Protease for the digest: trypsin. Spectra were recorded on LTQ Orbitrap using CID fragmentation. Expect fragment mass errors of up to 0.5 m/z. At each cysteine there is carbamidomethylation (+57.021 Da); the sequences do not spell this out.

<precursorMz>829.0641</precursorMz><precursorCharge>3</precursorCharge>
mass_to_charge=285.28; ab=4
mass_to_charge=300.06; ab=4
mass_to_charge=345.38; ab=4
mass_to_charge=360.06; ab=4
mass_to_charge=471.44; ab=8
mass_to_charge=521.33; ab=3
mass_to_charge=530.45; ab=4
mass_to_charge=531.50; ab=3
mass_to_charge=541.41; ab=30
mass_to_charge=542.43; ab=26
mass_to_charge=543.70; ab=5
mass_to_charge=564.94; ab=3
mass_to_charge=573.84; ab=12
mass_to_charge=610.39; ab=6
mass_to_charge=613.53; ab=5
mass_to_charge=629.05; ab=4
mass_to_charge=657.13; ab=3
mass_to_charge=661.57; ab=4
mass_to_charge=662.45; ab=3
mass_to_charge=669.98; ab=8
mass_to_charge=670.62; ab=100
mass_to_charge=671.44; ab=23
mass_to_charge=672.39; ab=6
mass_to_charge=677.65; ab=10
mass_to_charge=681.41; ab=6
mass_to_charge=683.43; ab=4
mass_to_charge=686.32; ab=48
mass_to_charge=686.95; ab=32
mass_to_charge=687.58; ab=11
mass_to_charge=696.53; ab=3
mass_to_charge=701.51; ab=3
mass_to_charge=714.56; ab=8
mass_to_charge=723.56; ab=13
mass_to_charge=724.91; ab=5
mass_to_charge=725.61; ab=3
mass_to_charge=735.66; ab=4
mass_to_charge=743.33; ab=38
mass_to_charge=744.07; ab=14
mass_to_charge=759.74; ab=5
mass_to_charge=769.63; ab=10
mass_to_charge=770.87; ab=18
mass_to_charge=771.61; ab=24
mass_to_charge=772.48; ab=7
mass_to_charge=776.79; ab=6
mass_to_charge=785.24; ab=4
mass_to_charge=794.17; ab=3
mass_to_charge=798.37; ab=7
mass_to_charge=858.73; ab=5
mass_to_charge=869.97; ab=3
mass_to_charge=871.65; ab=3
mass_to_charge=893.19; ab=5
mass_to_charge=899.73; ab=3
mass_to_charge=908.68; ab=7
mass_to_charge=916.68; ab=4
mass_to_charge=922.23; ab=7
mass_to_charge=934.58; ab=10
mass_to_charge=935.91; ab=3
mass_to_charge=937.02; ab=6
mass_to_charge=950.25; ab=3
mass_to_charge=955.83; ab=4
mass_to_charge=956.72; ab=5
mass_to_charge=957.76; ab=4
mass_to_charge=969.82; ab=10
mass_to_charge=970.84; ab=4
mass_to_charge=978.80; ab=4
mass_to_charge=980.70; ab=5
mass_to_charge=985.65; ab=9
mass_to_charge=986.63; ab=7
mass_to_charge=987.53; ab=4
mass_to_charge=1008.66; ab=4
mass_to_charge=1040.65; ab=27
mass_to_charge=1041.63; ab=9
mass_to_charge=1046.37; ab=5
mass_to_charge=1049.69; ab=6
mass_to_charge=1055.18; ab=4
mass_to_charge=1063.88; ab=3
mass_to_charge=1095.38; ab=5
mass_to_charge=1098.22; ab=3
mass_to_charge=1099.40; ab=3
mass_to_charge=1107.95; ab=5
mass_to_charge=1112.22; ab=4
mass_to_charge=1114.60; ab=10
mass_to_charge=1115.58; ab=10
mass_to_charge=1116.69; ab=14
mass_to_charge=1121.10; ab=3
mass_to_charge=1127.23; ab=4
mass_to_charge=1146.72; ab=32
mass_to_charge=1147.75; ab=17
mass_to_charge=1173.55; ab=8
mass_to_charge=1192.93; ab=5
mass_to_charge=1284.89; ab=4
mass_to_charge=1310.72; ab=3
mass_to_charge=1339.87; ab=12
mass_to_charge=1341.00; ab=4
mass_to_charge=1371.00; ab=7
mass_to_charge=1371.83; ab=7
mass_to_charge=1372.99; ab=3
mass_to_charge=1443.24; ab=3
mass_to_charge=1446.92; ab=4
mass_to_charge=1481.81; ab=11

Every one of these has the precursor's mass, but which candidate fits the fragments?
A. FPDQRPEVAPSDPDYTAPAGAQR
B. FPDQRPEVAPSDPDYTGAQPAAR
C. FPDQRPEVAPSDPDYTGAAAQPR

C, peptide FPDQRPEVAPSDPDYTGAAAQPR. Matches (b and y ions) = 17 for A, 19 for B and 21 for C.

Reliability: 99%
Fragment annotation:
ion	m/z
y4	471.44
y5	542.43
y11++	573.84
y6	613.53
y7 or b12++	670.62
y14-H2O++	714.56
b6-H2O or y14++	723.56
y8	771.61
y8 isotope	772.48
b16++	908.68
y9	934.58
b9	1040.65
b9 isotope	1041.63
y10	1049.69
y11	1146.72
y11 isotope	1147.75
b12	1339.87
b12 isotope	1341.00